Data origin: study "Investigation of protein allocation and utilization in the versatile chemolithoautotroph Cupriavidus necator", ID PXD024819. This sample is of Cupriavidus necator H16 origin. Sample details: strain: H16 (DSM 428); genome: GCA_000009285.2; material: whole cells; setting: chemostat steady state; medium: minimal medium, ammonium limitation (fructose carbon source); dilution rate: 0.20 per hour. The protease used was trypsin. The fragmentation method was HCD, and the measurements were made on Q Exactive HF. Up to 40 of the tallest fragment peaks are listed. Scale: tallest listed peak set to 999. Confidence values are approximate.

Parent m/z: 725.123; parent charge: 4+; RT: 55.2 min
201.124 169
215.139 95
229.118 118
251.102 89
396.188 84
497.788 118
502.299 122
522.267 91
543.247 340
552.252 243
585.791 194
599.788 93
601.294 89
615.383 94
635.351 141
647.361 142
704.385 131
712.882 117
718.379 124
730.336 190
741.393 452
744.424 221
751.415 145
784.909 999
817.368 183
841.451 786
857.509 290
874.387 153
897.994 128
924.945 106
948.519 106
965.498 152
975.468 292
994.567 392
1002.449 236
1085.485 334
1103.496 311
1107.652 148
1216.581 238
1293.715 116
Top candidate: VRTDEESGQTIISGMGELHLEILVDR 0.99
PTMs: none
Monoisotopic mass: 2896.4600 Da
Backbone bonds with an ion: 17 of 25
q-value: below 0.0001
Organism: Cupriavidus necator
Order taken from the database: V1-E5, G16-E17, L23-R26
Assignments:
201.124 169 internal IS
215.139 95 internal TI
229.118 118 ?
251.102 89 ?
396.188 84 ?
497.788 118 y8^2+
502.299 122 y4
522.267 91 ?
543.247 340 b10-H2O^2+
552.252 243 b10^2+
585.791 194 ?
599.788 93 b11-H2O^2+
601.294 89 b5
615.383 94 y5
635.351 141 ?
647.361 142 y11^2+
704.385 131 ?
712.882 117 y12^2+
718.379 124 ?
730.336 190 b6
741.393 452 y13^2+
744.424 221 y6
751.415 145 ?
784.909 999 y14^2+
817.368 183 b7
841.451 786 y15^2+
857.509 290 y7
874.387 153 b8
897.994 128 y16^2+
924.945 106 ?
948.519 106 y17^2+
965.498 152 ?
975.468 292 ?
994.567 392 y8
1002.449 236 b9
1085.485 334 b10-H2O
1103.496 311 b10
1107.652 148 y9
1216.581 238 b11
1293.715 116 y11